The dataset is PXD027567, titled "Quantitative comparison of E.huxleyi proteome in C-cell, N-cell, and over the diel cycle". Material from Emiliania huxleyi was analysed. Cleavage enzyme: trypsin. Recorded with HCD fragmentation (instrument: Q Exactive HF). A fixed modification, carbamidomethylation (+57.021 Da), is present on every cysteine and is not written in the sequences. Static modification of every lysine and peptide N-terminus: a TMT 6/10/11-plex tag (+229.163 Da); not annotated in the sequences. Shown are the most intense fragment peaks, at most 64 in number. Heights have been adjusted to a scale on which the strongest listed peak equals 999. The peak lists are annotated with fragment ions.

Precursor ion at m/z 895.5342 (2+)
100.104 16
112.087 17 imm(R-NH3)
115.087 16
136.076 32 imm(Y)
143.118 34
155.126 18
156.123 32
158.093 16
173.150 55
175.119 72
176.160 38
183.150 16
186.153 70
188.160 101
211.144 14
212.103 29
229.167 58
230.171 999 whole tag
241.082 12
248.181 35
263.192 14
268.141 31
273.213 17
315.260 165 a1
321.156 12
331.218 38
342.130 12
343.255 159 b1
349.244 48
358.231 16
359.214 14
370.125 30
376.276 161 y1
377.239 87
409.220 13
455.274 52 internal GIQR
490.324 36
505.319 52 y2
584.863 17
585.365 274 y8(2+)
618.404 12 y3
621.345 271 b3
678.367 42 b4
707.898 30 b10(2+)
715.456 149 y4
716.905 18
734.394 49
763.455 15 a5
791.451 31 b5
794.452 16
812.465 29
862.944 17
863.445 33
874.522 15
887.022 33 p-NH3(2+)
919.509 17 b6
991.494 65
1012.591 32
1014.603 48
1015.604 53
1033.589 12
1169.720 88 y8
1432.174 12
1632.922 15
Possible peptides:
#1 IYDGIQRPLEK | almost certain, 99%
Modified residues: only the fixed ones
Chemical formula: C76[13C]8H138N18[15N]2O22
Monoisotopic mass: 1789.0504 Da
Precursor error: +1.9 ppm
Matched intensity: 64%
Bond coverage: 9 of 10
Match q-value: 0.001
Precursor neutral mass: 1789.054 Da